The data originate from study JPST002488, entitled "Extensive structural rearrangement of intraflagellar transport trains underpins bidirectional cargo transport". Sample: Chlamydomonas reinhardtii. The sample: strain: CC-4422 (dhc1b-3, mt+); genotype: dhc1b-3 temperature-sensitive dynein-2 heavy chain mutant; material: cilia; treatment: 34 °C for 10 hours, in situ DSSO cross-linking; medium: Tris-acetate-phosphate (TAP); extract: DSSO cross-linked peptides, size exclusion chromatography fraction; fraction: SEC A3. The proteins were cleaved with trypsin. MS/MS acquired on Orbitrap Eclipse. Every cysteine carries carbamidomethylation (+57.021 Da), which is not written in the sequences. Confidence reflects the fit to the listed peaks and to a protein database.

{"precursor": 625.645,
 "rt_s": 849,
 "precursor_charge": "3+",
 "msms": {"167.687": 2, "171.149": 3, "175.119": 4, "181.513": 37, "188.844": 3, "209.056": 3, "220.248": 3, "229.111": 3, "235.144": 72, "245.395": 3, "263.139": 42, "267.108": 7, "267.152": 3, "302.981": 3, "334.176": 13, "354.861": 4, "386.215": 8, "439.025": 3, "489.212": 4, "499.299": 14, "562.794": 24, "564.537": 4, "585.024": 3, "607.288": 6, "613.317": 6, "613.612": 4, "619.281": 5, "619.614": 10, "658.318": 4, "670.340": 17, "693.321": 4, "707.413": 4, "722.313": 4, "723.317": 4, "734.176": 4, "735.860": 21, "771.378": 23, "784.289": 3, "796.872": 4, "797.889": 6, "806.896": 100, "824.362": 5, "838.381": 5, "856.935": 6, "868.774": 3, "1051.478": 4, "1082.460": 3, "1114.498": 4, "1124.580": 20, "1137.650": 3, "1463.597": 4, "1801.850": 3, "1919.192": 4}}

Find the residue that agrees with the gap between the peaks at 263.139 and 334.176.
That is a gap of 71.037, so it matches alanine (A) (residue mass 71.037).

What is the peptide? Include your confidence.
YVAAMNTPGGGKNDIPNR (confidence 99%)

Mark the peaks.
806.896 y16²⁺, 235.144 a2, 263.139 b2, 562.794 y11²⁺, 771.378 y15²⁺, 735.860 y14²⁺, 1124.580 y11, 670.340 y13²⁺, 499.299 y4, 334.176 b3, 386.215 y3, 613.317 y12²⁺, 797.889 y16-H2O²⁺, 175.119 y1

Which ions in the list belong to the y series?
y1, y3, y4, y11, y12, y13, y14, y15 and y16.

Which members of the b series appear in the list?
b2 and b3.

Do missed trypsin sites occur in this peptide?
1 altogether: after K12.

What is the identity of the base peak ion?
Assignment for m/z 806.896: y16²⁺, i.e. the last 16 residues (AAMNTPGGGKNDIPNR), charge 2+.